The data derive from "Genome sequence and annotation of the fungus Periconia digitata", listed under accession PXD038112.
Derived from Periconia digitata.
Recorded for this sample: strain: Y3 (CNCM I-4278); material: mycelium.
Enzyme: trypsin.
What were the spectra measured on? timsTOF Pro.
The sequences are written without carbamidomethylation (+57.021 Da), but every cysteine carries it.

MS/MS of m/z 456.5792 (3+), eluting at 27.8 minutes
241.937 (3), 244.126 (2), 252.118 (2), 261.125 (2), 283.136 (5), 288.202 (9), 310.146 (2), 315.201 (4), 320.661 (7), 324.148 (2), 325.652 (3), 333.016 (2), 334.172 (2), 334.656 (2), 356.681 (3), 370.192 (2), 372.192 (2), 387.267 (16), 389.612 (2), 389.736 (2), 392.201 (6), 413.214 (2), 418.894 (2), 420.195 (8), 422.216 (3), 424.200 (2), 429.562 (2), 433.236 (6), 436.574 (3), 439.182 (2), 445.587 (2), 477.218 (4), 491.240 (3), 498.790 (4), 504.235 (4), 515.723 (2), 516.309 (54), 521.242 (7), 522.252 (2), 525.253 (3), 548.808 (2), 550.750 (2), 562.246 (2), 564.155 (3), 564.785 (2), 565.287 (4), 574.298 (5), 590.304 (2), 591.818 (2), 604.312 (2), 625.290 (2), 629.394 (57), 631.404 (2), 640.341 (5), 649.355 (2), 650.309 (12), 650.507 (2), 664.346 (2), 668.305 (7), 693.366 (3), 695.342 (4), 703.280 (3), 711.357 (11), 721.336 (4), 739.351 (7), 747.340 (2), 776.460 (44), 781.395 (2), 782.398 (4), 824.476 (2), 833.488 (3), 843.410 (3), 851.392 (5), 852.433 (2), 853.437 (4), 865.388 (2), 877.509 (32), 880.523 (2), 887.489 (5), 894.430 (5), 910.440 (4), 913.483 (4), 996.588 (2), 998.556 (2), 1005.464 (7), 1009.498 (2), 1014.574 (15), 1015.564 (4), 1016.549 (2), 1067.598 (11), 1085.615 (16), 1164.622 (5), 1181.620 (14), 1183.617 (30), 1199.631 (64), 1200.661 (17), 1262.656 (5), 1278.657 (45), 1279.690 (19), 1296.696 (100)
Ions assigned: y2+ +IR (288.202), y3+ +V (387.267), y4+ +E (516.309), y5+ +L (629.394), y5++ (315.201), y6+ +F (776.460), y7+ +T (877.509), y8+ +H (1014.574), y9+ +A (1085.615), y10+ +N (1199.631), y11+ +P (1296.696), b3+ +APN (283.136), b5+ +AH (491.240), b7+ +TF (739.351), b8+ +L (852.433), y8-H2O++ (498.790), y9-H2O+ (1067.598), y10-H2O+ (1181.620), y10-NH3++ (591.818), y11-NH3+ (1279.690), y11-NH3++ (640.341), b7-H2O+ (721.336), a7+ (711.357), PNAH internal (420.195), PNAHT internal (521.242)
Matches:
  APNAHTFLEVIR (prob. 99%)
Modifications: none; Elemental formula: C62H98N18O17; Calculated monoisotopic mass: 1366.7357 Da; Precursor mass error: -14.6 ppm; Intensity explained: 62%; Cleavages seen: 10 of 11; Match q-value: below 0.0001; Taxon: Periconia digitata; Measured neutral mass: 1366.716 Da; Stretches of unproven order: I11-R12